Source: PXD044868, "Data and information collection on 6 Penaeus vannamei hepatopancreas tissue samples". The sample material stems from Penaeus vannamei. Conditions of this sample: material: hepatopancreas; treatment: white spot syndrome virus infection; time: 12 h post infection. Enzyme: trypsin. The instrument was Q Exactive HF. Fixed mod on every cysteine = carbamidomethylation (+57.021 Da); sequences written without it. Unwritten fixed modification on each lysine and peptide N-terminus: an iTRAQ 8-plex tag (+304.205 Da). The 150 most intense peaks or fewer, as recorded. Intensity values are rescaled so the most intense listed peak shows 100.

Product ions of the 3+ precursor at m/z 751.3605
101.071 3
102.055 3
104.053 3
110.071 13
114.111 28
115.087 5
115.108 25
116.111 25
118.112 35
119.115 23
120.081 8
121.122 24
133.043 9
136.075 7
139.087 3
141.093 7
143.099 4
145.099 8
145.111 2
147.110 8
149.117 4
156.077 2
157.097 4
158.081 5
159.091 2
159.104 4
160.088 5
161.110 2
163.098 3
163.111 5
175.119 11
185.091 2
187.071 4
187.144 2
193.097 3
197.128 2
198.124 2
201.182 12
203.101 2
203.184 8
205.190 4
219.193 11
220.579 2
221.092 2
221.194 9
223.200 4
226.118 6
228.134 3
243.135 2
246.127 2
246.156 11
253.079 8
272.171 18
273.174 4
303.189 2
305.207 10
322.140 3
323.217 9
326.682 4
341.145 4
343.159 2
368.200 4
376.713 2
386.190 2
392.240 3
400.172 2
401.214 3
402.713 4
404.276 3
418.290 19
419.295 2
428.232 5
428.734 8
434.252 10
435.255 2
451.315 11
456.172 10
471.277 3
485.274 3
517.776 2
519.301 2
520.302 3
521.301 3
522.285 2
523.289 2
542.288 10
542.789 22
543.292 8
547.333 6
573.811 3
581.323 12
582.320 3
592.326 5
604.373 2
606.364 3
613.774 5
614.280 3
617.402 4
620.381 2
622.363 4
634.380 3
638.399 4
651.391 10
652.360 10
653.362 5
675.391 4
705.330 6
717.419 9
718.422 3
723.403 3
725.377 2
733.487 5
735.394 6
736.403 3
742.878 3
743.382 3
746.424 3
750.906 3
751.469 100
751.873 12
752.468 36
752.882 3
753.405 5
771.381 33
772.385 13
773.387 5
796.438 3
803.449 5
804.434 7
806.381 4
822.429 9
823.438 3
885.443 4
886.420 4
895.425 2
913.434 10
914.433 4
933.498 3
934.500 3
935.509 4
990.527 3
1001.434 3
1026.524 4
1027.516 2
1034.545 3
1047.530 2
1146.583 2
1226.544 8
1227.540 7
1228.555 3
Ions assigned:
- y1, 175.119
- y2, 272.171
- y3, 401.214
- y6, 771.381
- y6^2+, 386.190
- y8, 1001.434
- y10, 1226.544
- y10^2+, 613.774
- b1, 434.252
- b2, 581.323
- b3, 652.360
- b4, 753.405
- b5, 913.434
- b6, 1026.524
- b4-18, 735.394
- b5-18, 895.425
- a5, 885.443
- internal-PQD, 341.145
- internal-PQDD, 456.172
- Q immonium, 101.071
- E immonium, 102.055
- C(cam) immonium, 133.043
- reporter ion, 114.111
- reporter ion, 115.108
- reporter ion, 116.111
- reporter ion, 118.112
- reporter ion, 119.115
- reporter ion, 121.122
- y2 13C, 273.174
- b1 13C, 435.255
- y10^2+ 13C, 614.280
- b3 13C, 653.362
- b4-18 13C, 736.403
- y6 13C, 772.385
- y6 13C2, 773.387
- b5 13C, 914.433
- y10 13C, 1227.540
Peptide call: EFATCLPQDDPCIEPR [0.99]
Elemental formula: C89[13C]7H150N25[15N]O32S2; Theoretical neutral mass: 2251.0556 Da; Matched intensity: 36%; Cleavages seen: 11 of 15; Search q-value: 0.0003; Protein: 8-lipoxygenase (C7M84_000463, A0A423TWI3); Observed mass: 2251.060 Da